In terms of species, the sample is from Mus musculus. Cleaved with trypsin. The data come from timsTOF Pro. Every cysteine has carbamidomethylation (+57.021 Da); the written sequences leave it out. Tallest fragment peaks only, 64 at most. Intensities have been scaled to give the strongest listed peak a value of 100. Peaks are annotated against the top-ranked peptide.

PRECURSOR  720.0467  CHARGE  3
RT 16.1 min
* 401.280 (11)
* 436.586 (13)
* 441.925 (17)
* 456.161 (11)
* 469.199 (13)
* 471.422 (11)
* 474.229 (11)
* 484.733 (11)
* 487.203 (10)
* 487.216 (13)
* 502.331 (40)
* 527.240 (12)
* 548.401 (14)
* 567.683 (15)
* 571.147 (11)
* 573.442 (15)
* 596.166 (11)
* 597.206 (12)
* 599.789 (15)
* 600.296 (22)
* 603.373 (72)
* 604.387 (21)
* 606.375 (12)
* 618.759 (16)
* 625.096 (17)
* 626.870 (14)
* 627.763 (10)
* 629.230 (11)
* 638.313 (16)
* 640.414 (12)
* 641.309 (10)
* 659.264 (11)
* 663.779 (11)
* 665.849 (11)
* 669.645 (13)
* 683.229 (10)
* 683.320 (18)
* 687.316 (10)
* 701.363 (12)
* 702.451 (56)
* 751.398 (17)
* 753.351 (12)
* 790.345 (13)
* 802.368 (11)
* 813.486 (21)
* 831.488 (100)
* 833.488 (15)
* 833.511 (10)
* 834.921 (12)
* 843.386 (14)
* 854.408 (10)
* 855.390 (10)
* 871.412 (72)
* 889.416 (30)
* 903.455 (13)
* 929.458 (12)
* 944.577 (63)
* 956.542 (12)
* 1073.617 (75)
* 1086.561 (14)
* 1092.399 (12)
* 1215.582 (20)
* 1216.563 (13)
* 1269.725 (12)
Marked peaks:
- 401.280: y3 +IIR
- 502.331: y4 +T
- 603.373: y5 +T
- 702.451: y6 +V
- 831.488: y7 +E
- 944.577: y8 +L
- 1073.617: y9 +E
- 1269.725: y11 +PV
- 487.216: b5
- 600.296: b6 +L
- 889.416: b9 +TTS
- 813.486: y7-H2O
- 626.870: y11-NH3++
- 469.199: b5-H2O
- 683.320: b7-H2O
- 871.412: b9-H2O
Best match: VGTNDLTTSPVELEVTTIIR
Conf.: strong, 90%
Other candidates: -
Modifications: none | Elemental formula: C93H160N24O34 | Mass error: -16.0 ppm | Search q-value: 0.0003 | Protein match: Serine protease 55 (Prss55, Q14BX2) | Protein positions: 91-110 | Observed mass: 2157.118 Da